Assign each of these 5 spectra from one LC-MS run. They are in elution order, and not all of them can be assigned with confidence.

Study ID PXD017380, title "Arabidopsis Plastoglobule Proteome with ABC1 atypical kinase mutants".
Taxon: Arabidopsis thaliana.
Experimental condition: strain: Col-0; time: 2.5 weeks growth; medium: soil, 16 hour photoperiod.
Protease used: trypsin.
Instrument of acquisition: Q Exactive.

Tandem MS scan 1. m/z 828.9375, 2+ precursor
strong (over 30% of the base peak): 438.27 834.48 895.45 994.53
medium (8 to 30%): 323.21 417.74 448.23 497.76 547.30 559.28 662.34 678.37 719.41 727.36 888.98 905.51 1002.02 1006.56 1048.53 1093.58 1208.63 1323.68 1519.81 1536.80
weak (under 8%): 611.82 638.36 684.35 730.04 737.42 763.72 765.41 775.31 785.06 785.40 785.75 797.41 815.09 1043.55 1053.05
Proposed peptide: M[Oxidation]IFVGSTAVGKMIMR (75%)
Peak assignments: {"y_7 2+": 417.74, "y_10 2+": 547.30, "y_5": 678.37, "y_7": 834.48, "y_8": 905.51, "y_9": 1006.56, "y_10": 1093.58}

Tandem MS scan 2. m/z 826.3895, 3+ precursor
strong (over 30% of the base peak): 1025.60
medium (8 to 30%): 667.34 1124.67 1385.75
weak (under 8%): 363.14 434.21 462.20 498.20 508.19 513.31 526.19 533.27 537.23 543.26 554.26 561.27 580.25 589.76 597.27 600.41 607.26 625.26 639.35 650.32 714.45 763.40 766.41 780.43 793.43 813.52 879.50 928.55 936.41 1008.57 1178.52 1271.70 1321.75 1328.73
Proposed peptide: no confident match

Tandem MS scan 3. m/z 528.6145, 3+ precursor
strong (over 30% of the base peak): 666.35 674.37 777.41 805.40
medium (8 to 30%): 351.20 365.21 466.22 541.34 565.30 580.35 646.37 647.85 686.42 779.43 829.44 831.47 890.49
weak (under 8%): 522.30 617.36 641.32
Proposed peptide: LRPYSGMITVDFGK (90%)
PTMs: none | Matched intensity: 62% | Residues whose order the peaks leave open: L1-G6, V10-K14
Peak assignments: {"y_5": 565.30, "y_6": 666.35, "b_6": 674.37, "a_7": 777.41, "y_7": 779.43, "b_7": 805.40}

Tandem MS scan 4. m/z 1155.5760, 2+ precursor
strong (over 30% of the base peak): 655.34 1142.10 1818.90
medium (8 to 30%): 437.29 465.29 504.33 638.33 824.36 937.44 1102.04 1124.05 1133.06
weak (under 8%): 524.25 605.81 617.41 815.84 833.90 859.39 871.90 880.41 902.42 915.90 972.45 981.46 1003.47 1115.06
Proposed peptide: none found

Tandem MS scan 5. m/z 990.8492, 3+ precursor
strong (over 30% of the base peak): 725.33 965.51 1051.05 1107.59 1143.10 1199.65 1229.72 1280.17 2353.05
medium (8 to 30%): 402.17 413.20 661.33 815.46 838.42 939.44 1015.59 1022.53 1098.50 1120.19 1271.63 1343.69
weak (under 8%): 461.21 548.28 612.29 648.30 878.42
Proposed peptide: VGQQC[Carbamidomethyl]LAIGNPFGFDHTLTVGVISGLNR (90%)
PTMs: carbamidomethylation on C5 | Matched intensity: 63% | Residues whose order the peaks leave open: V1-Q3, Q4-C5, P11-H16, T17-L18, T19-V20, G21-R28
Peak assignments: {"y_8": 815.46, "y_18 2+": 965.51, "y_10": 1015.59, "y_19 2+": 1022.53, "y_20 2+": 1051.05, "y_21 2+": 1107.59, "y_22 2+": 1143.10, "y_23 2+": 1199.65, "y_12": 1229.72, "y_25 2+": 1343.69}